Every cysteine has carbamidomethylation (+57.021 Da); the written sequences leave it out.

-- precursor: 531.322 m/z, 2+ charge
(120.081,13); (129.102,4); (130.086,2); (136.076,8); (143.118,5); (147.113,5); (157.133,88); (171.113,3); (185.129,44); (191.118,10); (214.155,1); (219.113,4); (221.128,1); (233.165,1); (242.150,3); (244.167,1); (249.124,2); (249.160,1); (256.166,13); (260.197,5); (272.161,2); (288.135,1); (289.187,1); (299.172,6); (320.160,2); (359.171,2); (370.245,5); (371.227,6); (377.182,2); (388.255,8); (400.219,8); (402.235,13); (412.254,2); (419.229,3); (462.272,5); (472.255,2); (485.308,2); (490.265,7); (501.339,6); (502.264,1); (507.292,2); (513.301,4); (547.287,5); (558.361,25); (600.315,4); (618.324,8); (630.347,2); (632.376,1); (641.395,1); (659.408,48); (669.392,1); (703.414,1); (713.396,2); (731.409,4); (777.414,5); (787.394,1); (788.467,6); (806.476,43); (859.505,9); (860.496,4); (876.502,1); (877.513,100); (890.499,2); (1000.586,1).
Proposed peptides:
- AIAFTGLQIK [secure]
Monoisotopic mass: 1060.6281 Da
Share of listed intensity explained: 83%
Bonds covered: 8 of 9
Neutral mass: 1060.629 Da
Stretches of unproven order: A1-I2
Explained peaks:
immonium F: 120.08
y1-H2O+: 129.10
y1-NH3+: 130.09
internal-GL-CO: 143.12
y1+: 147.11
a2+: 157.13
internal-GL: 171.11
b2+: 185.13
internal-AF-CO: 191.12
internal-LQ-CO: 214.16
internal-AF: 219.11
internal-FT-CO: 221.13
internal-LQ: 242.15
internal-FT: 249.12
b3+: 256.17
y2+: 260.20
internal-TGL: 272.16
internal-GLQ: 299.17
internal-AFT: 320.16
y3-H2O+: 370.25
y3-NH3+: 371.23
internal-AFTG: 377.18
y3+: 388.26
internal-TGLQ: 400.22
internal-GLQI: 412.25
internal-FTGL: 419.23
y4+: 501.34
y5+: 558.36
y6-H2O+: 641.40
y6+: 659.41
y7-H2O+: 788.47
y7+: 806.48
y8-H2O+: 859.51
y8+: 877.51

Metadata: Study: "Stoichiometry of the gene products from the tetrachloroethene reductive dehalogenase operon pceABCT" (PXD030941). Protease for the digest: trypsin. Instrument: Orbitrap Exploris 480.